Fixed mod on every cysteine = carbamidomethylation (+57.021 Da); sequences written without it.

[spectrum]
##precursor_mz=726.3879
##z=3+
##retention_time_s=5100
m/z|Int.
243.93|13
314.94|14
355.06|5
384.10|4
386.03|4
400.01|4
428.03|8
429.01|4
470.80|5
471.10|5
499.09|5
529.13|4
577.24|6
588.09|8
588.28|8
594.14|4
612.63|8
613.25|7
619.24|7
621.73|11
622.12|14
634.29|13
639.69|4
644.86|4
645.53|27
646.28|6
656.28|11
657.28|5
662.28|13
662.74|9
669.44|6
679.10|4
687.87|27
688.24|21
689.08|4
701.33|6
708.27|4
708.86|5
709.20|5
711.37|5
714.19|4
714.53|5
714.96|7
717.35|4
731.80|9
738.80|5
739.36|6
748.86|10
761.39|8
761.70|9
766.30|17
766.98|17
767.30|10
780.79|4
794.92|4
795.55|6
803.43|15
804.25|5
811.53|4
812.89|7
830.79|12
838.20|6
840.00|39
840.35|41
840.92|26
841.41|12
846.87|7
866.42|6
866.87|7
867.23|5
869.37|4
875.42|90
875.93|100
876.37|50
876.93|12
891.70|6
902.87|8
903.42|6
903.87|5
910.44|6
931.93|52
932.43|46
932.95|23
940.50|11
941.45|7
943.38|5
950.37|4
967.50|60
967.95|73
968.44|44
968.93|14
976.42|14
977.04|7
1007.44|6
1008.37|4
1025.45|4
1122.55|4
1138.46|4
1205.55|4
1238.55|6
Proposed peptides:
  DGAAIAFAHGLNVHFGLIEPK: 99%
Chemical formula: C101H153N27O27 | Calculated mass: 2176.1429 Da | Cleavages seen: 13 of 20 | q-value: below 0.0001 | Neutral mass: 2176.142 Da
Interpreted peaks: 243.93 [y2+ or b3+] | 314.94 [b4+] | 355.06 [y3-H2O+] | 428.03 [b5+] | 499.09 [b6+] | 577.24 [y10++] | 619.24 [b13++] | 621.73 [y17+++] | 634.29 [y11++] | 645.53 [y18+++ or b19+++] | 656.28 [y6+] | 657.28 [y6+ 13C] | 662.28 [y12++] | 687.87 [b14++] | 717.35 [b8+] | 761.70 [b15++] | 766.30 [y14++] | 803.43 [y7+] | 804.25 [y7+ 13C] | 830.79 [y15-H2O++] | 840.35 [y15++] | 875.93 [y16++] | 902.87 [b18++] | 931.93 [y17++] | 940.50 [y8+] | 941.45 [y8+ 13C] | 967.50 [y18++ or b19++] | 1138.46 [b12+]

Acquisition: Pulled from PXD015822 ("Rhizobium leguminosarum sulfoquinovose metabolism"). Sample from Rhizobium cf. leguminosarum. Recorded for this sample: material: whole cell lysate; treatment: sulfoquinovose. The proteins underwent trypsin digestion. The measurements used LTQ Orbitrap Elite as the mass spectrometer and CID for fragmentation. Low-resolution MS/MS; allow 0.5 m/z on fragment masses.